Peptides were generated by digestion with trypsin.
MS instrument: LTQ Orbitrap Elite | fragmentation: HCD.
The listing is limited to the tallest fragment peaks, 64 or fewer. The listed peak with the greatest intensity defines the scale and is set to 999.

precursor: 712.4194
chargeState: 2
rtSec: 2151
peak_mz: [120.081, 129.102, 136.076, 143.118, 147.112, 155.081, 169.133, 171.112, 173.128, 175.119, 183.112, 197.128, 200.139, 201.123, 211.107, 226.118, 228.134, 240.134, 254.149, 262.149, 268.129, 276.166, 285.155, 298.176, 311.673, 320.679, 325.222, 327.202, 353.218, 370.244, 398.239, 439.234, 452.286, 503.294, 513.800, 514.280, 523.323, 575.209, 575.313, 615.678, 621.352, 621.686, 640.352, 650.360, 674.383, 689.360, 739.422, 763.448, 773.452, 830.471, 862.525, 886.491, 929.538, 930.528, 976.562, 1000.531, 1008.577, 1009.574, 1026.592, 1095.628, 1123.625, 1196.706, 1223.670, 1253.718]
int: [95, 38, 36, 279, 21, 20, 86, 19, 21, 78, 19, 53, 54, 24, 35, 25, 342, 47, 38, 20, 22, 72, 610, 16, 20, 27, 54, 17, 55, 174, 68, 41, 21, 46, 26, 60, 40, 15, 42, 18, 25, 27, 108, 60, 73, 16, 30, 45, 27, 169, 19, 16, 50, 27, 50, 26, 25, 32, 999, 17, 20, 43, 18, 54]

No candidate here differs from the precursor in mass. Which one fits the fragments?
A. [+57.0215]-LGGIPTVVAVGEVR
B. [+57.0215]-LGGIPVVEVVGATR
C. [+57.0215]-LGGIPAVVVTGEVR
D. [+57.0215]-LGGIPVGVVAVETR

Selected: D, [+57.0215]-LGGIPVGVVAVETR. Matched b and y fragment ions: 10 for A, 13 for B, 10 for C and 15 for D.

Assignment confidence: 90%
Fragment matches: 175.119 is y1 | 276.166 is y2 | 575.313 is y5 | 674.383 is y6 | 773.452 is y7 | 830.471 is y8 | 929.538 is y9 | 1026.592 is y10 | 513.800 is y10 2+ | 1196.706 is y12 | 1253.718 is y13 | 171.112 is b1 | 228.134 is b2 | 285.155 is b3 | 398.239 is b4 | 1008.577 is y10-H2O | 1009.574 is y10-NH3 | 143.118 is a1 | 200.139 is a2 | 370.244 is a4 | 169.133 is PV-CO internal | 197.128 is PV internal | 254.149 is PVG internal | 327.202 is GVVA internal | 353.218 is PVGV internal | 452.286 is PVGVV internal | 523.323 is PVGVVA internal